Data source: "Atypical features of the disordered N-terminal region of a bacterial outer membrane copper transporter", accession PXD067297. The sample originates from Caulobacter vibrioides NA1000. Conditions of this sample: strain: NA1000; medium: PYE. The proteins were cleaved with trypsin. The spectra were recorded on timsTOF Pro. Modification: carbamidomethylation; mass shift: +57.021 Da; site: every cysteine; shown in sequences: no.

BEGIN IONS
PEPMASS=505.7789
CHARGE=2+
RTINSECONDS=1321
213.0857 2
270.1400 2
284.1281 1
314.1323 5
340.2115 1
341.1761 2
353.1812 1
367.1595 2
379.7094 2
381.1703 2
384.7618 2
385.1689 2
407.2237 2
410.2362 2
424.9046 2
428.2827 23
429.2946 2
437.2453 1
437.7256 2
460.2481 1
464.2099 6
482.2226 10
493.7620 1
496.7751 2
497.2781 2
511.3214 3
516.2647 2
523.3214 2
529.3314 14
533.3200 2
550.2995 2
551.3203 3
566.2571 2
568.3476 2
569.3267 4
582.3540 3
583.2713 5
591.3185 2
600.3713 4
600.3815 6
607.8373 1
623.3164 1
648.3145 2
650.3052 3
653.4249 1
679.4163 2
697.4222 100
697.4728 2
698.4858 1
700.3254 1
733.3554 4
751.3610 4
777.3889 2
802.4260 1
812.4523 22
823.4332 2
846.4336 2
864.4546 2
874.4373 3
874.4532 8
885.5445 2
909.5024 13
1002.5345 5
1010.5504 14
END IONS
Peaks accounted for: int PD 213.0857; b3 314.1323; y7-H2O++ 340.2115; int DPAT 385.1689; y4 428.2827; b5-H2O 464.2099; b5 482.2226; prec-H2O++ 496.7751; y5-H2O 511.3214; y5 529.3314; int PATPAL 551.3203; y6-H2O 582.3540; b6 583.2713; y6 600.3713; y7-H2O 679.4163; y7 697.4222; b8-H2O 733.3554; b8 751.3610; y8 812.4523; b9-H2O 846.4336; b9 864.4546; y9 909.5024; prec 1010.5504
Possible sequences: {"TPDPATPALK": "99%"}
PTMs: none; Formula: C45H75N11O15; Theoretical neutral mass: 1009.5444 Da; Mass error: -1.2 ppm; Bond coverage: 8 of 9; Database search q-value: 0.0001; Protein match: TonB-dependent receptor (CCNA_01859, A0A0H3C8C8); Protein's organism: Caulobacter vibrioides; Neutral mass: 1009.543 Da; Residues whose order the peaks leave open: P7-A8